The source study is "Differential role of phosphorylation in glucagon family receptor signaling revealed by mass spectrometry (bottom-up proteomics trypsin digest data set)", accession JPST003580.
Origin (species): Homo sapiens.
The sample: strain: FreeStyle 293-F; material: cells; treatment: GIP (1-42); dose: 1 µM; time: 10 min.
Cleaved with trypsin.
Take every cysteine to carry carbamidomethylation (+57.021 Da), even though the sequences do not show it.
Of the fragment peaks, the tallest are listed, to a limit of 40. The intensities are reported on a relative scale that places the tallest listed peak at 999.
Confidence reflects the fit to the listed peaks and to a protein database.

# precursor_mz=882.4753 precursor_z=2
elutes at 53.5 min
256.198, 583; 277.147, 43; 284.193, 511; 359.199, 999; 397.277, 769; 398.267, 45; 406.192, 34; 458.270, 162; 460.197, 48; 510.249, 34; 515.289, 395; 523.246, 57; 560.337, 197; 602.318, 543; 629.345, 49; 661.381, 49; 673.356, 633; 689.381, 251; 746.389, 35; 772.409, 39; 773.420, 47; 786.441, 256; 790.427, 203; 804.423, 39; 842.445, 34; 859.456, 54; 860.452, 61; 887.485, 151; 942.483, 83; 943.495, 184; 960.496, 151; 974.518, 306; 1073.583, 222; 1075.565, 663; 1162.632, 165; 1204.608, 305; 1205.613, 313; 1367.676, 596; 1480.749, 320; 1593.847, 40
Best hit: no peptide assigned
Precursor neutral mass: 1762.936 Da